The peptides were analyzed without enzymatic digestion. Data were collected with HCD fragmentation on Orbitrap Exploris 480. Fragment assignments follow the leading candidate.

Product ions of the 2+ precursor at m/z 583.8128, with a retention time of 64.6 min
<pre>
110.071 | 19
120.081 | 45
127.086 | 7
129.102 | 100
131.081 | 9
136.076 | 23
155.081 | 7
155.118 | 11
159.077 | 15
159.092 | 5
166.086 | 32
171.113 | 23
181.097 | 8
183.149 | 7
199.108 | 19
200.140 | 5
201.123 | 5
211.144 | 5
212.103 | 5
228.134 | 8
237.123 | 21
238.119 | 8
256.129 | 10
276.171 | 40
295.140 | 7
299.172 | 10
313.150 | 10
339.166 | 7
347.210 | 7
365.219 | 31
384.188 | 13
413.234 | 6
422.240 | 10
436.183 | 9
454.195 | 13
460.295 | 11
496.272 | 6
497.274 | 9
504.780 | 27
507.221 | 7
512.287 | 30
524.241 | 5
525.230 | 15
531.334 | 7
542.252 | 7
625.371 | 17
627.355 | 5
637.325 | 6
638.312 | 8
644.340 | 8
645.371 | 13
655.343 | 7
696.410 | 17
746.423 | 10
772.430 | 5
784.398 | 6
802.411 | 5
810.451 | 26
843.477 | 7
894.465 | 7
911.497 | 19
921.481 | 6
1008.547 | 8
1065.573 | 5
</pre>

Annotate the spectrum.
  120.081 Imm-F
  127.086 int(GP-CO)
  131.081 a2
  155.081 int(GP)
  159.077 b2
  166.086 y1
  171.113 int(PT-CO)
  181.097 int(PT-H2O)
  199.108 int(PT)
  200.140 int(KA)
  228.134 a3
  237.123 y2
  238.119 b3-H2O
  256.129 b3
  276.171 int(FK)
  295.140 int(PTN-H2O)
  299.172 int(NAI)
  313.150 int(PTN)
  339.166 b4-H2O
  347.210 y3-H2O
  365.219 y3
  384.188 int(PTNA)
  454.195 b5-NH3
  460.295 int(AIFK)
  497.274 int(PTNAI)
  504.780 y9^2+
  512.287 y4
  524.241 b6-H2O
  525.230 b6-NH3
  542.252 b6
  625.371 y5
  637.325 b7-H2O
  638.312 b7-NH3
  644.340 int(PTNAIF)
  655.343 b7
  696.410 y6
  784.398 b8-H2O
  802.411 b8
  810.451 y7
  894.465 y8-NH3
  911.497 y8
  1008.547 y9
  1065.573 y10

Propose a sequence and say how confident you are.
#1 TGPTNAIFKAF (very high)

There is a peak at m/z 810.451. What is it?
The m/z 810.451 peak is y7, meaning the last 7 residues (NAIFKAF), charge 1+.

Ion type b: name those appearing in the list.
b2, b3, b6, b7 and b8.

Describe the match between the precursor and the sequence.
Theory gives m/z 583.8139; the error is then -1.8 ppm.